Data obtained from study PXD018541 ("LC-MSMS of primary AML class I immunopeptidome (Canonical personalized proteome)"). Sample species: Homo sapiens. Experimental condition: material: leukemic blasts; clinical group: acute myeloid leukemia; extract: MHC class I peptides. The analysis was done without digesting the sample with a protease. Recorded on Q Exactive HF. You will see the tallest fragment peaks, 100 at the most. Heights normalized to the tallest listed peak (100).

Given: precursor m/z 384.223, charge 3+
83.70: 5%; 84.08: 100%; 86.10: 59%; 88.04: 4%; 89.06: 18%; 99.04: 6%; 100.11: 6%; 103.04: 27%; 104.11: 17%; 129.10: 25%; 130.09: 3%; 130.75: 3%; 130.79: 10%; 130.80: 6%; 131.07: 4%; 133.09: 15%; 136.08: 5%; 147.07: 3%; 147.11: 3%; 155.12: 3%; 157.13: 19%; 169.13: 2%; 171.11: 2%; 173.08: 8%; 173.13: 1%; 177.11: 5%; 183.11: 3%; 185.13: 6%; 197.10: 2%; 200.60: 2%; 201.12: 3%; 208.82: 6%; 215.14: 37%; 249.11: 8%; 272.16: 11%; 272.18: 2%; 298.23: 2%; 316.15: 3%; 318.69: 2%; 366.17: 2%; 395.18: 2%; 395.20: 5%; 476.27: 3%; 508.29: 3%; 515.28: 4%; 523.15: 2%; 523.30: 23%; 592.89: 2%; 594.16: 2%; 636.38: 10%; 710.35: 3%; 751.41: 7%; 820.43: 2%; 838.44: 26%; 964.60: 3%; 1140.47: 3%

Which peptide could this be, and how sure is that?
KALSDLGRYK
Reliability: 0.99

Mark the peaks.
84.08 = immonium K-NH3 | 86.10 = immonium L/I | 88.04 = immonium D | 129.10 = y1-H2O | 130.09 = y1-NH3 | 136.08 = immonium Y | 147.11 = y1 | 183.11 = b2-NH3 | 272.16 = int. ALS | 316.15 = int. LSD | 318.69 = y5(2+) | 476.27 = y8(2+) | 515.28 = b5 | 523.30 = y4 | 636.38 = y5 | 751.41 = y6 | 820.43 = y7-H2O | 838.44 = y7

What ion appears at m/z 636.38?
The peak at m/z 636.38 comes from y5, that is, the last 5 residues (LGRYK), charge 1+.

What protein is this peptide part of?
Zinc finger CCCH domain-containing protein 7A (ZC3H7A, Q8IWR0), residues 131 to 140.

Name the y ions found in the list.
y1, y4, y5, y6, y7 and y8.